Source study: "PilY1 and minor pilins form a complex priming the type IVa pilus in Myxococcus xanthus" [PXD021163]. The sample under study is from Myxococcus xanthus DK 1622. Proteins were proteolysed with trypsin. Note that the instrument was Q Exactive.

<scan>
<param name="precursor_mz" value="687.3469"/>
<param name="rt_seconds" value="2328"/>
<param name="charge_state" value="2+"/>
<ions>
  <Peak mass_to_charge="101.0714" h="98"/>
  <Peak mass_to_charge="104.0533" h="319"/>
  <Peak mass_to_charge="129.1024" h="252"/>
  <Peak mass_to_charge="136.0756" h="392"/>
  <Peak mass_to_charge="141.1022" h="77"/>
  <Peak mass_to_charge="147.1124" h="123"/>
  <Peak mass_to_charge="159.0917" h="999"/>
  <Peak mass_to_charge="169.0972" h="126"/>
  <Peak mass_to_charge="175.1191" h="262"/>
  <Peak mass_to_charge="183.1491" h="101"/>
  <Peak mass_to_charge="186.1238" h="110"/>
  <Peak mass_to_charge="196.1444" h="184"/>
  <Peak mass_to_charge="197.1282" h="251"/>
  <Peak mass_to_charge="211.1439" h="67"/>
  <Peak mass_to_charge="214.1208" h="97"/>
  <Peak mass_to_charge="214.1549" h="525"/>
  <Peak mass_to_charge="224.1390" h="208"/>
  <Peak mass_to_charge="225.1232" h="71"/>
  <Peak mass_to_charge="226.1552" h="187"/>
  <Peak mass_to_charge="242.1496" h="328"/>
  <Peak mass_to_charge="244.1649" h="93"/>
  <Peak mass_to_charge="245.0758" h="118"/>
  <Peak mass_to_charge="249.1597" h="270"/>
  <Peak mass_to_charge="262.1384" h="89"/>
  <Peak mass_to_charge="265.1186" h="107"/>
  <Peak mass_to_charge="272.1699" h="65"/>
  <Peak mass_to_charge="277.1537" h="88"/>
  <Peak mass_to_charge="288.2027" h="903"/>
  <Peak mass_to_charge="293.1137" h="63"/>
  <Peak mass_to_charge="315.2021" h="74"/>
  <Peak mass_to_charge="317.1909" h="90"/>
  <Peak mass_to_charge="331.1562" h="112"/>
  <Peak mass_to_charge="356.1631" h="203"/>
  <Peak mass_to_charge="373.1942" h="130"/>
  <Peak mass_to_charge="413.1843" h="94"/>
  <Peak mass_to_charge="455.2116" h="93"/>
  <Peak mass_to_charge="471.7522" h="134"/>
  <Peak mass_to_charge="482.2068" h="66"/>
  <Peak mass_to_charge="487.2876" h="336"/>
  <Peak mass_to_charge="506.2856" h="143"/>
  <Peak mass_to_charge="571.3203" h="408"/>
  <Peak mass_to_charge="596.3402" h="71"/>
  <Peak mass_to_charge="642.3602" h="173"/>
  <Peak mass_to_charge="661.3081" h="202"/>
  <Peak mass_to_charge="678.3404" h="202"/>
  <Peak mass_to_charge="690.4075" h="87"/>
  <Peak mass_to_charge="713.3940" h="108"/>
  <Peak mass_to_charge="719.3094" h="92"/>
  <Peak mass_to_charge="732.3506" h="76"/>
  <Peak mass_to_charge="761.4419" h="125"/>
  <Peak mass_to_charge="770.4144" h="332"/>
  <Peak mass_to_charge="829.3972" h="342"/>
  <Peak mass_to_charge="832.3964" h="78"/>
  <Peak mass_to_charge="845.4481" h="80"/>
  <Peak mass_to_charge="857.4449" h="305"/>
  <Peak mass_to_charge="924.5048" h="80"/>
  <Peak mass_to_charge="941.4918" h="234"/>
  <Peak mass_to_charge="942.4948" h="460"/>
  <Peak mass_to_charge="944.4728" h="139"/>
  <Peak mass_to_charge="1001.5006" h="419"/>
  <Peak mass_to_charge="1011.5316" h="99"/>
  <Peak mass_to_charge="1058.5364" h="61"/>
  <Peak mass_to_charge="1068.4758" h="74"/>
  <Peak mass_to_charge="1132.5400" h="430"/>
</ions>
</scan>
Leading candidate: QLMGSSGAAPADLR
ID confidence: 0.99
Runners-up: none close
Modified residues: none
Calculated monoisotopic mass: 1372.6769 Da
Error: +1.7 ppm
Cleavages seen: 10 of 13
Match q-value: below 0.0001
Organism: Myxococcus xanthus
Interpreted peaks: 175.1191 is y1 | 288.2027 is y2 | 571.3203 is y5 | 642.3602 is y6 | 713.3940 is y7 | 770.4144 is y8 | 857.4449 is y9 | 944.4728 is y10 | 1001.5006 is y11 | 1132.5400 is y12 | 242.1496 is b2 | 373.1942 is b3 | 224.1390 is b2-H2O | 225.1232 is b2-NH3 | 356.1631 is b3-NH3 | 413.1843 is b4-NH3 | 1068.4758 is b12-H2O | 101.0714 is a1 | 214.1549 is a2 | 678.3404 is precursor-H2O^2+ | 141.1022 is int AP-CO | 169.0972 is int AP | 104.0533 is immonium M